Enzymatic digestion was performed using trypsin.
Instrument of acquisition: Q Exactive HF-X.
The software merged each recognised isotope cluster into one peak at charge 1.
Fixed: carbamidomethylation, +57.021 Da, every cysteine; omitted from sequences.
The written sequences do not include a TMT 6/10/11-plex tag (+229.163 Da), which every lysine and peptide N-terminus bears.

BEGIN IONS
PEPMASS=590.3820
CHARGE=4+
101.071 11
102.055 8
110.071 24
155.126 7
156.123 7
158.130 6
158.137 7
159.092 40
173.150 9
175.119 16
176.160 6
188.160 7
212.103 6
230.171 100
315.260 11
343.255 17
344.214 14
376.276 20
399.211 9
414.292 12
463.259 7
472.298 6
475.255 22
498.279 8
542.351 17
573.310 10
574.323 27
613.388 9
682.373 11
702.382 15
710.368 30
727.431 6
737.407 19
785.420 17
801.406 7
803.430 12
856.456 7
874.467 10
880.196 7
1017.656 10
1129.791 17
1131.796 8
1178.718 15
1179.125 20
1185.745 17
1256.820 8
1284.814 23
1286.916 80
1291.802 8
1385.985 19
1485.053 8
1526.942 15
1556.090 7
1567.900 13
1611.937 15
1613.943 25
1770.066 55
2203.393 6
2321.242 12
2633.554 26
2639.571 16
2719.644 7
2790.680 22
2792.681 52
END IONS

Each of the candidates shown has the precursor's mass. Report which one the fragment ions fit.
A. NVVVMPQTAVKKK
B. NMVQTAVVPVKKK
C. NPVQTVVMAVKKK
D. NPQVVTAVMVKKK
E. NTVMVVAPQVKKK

NMVQTAVVPVKKK, labeled B.

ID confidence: secure
Ion assignments: cleaved tag (230.171), y5 (1286.916), b3 (574.323), b2 (475.255), y1 (376.276), y6 (1385.985), b5-H2O (785.420), b4 (702.382), b1 (344.214), b5 (803.430), imm. Q (101.071), b6 (874.467), y7 (1485.053), y8 (1556.090), b6-H2O (856.456)